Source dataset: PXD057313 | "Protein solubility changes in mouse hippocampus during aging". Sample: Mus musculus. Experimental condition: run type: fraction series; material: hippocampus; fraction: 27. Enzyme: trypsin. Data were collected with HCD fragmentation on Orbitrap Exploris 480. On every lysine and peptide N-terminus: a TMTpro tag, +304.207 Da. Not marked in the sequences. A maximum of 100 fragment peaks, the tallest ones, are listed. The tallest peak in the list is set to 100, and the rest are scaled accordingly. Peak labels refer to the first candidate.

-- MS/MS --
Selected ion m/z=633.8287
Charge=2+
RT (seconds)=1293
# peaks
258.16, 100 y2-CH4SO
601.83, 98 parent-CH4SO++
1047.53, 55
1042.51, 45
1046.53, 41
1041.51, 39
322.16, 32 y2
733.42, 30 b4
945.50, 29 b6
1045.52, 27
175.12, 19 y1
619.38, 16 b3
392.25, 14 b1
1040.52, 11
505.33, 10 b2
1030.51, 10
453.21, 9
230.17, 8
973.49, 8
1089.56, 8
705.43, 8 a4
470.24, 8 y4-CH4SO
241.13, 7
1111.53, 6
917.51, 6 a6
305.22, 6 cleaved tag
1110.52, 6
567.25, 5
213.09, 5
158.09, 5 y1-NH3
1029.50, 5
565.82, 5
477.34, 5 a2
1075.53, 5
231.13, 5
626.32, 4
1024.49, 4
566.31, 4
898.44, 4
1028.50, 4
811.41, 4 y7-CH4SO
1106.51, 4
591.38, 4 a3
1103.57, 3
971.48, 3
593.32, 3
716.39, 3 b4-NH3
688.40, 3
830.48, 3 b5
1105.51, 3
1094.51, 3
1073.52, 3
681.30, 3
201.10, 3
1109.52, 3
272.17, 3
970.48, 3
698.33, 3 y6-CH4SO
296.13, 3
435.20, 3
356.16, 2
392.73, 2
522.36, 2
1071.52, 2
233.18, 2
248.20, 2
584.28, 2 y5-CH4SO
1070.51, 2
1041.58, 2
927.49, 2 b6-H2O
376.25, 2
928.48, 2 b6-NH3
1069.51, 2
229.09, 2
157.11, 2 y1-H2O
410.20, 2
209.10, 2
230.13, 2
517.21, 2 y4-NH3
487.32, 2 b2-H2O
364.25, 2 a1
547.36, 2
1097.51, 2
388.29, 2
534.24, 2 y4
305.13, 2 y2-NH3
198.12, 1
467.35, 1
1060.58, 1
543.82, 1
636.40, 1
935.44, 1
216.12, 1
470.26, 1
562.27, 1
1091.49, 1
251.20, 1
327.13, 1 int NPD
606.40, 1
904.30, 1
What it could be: {"SINNPDM(ox)R": "99%"}
Backbone bonds with an ion: 7 of 7
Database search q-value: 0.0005
Source protein: ATP-citrate synthase (Acly, Q91V92)
Location: 969-976
Observed mass: 1265.643 Da
Residues whose order the peaks leave open: none